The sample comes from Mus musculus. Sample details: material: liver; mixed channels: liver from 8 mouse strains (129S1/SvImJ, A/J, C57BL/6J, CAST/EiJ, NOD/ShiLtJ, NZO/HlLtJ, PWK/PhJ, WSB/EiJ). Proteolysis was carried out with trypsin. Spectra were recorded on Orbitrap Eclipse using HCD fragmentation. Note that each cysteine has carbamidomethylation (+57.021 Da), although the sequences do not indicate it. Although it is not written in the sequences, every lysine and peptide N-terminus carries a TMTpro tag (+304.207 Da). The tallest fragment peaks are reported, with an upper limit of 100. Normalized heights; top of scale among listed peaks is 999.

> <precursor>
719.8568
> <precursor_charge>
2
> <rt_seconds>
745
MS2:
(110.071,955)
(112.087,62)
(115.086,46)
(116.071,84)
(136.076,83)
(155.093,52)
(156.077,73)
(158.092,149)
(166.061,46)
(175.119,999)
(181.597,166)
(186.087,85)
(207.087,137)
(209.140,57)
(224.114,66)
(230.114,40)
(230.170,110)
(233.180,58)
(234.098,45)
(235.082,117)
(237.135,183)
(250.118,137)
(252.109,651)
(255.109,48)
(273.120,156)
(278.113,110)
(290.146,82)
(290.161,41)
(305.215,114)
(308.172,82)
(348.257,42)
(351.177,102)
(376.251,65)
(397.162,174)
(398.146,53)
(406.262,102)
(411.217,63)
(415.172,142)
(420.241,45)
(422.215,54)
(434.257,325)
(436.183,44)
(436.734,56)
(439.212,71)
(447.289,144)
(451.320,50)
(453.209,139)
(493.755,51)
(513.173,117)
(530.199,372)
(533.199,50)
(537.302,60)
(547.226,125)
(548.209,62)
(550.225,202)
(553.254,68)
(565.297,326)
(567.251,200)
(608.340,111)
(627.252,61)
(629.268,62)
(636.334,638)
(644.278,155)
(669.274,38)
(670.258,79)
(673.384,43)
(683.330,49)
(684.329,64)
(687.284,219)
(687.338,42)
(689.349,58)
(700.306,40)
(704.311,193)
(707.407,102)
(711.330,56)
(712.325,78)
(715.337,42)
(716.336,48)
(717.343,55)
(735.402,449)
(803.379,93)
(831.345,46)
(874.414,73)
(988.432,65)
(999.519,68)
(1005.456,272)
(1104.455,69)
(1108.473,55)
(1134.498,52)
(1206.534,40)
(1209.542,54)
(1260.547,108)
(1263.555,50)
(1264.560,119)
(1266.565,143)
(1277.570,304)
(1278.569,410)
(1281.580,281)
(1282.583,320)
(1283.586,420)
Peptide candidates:
  EMAVHNYDR (almost certain, 99%)
Cleavages seen: 8 of 8 | From protein: Microsomal triglyceride transfer protein large subunit (Mttp, O08601) | Species: Mus musculus | Residues whose order the peaks leave open: none
Annotation:
110.071 → immonium H
112.087 → immonium R-17
136.076 → immonium Y
158.092 → y1-17
175.119 → y1
209.140 → internal-VH-28
224.114 → internal-HN-28
237.135 → internal-VH
250.118 → internal-NY-28
252.109 → internal-HN
273.120 → y2-17
278.113 → internal-NY
290.146 → y2
305.215 → cleaved tag
308.172 → internal-AVH
351.177 → internal-VHN
406.262 → a1
415.172 → internal-HNY
422.215 → internal-AVHN
434.257 → b1
436.183 → y3-17
436.734 → b5^2+
439.212 → internal-MAVH
453.209 → y3
493.755 → b6^2+
530.199 → internal-HNYD
537.302 → a2
550.225 → y4-17
565.297 → b2
567.251 → y4
608.340 → a3
636.334 → b3
687.284 → y5-17
704.311 → y5
707.407 → a4
735.402 → b4
803.379 → y6
874.414 → y7
988.432 → y8-17
1005.456 → y8